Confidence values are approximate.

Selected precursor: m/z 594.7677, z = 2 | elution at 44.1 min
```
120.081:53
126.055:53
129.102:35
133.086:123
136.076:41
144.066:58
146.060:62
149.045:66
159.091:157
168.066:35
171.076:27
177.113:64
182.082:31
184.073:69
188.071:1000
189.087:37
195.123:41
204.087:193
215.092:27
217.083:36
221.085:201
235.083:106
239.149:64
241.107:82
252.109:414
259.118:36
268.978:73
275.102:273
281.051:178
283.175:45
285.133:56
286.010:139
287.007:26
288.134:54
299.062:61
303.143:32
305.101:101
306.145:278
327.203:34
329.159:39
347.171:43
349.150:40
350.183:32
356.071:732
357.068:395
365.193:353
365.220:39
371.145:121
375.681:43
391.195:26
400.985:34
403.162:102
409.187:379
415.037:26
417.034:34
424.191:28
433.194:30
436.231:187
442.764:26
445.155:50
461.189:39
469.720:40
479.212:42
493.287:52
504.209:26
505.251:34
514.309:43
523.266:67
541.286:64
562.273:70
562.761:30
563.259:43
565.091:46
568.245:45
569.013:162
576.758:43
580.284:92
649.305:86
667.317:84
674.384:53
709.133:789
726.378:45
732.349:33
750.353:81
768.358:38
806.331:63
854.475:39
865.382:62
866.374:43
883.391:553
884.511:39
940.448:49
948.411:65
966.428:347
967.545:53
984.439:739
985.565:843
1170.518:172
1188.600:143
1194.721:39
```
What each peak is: 306.145 y2 | 252.109 b2 | 365.193 b3 | 436.231 b4 | 523.266 b5 | 580.284 b6 | 667.317 b7 | 768.358 b8 | 883.391 b9 | 984.439 b10 | 288.134 y2-H2O | 403.162 y3-H2O | 504.209 y4-H2O | 806.331 y8-H2O | 235.083 b2-NH3 | 505.251 b5-H2O | 562.273 b6-H2O | 563.259 b6-NH3 | 649.305 b7-H2O | 750.353 b8-H2O | 375.681 b8-H2O^2 | 865.382 b9-H2O | 433.194 b9-H2O^2 | 966.428 b10-H2O | 159.091 imm. W
Interpretation: NHIASGSTDTW
Probability: 99%
Modifications: none
Monoisotopic mass: 1187.5207 Da
Precursor mass error: +0.1 ppm
Source protein: Arrestin domain-containing protein 4 (ARRDC4, Q8NCT1)
Species: Homo sapiens

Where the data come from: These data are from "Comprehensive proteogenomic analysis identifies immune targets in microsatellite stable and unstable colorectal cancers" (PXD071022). Sample organism: Homo sapiens. The sample: material: primary tumor tissue (colon); clinical group: colorectal adenocarcinoma; extract: HLA class I peptides (W6/32 immunoprecipitation). Digestion: none; peptides measured without protease treatment. Tandem mass spectra were obtained on Orbitrap Ascend.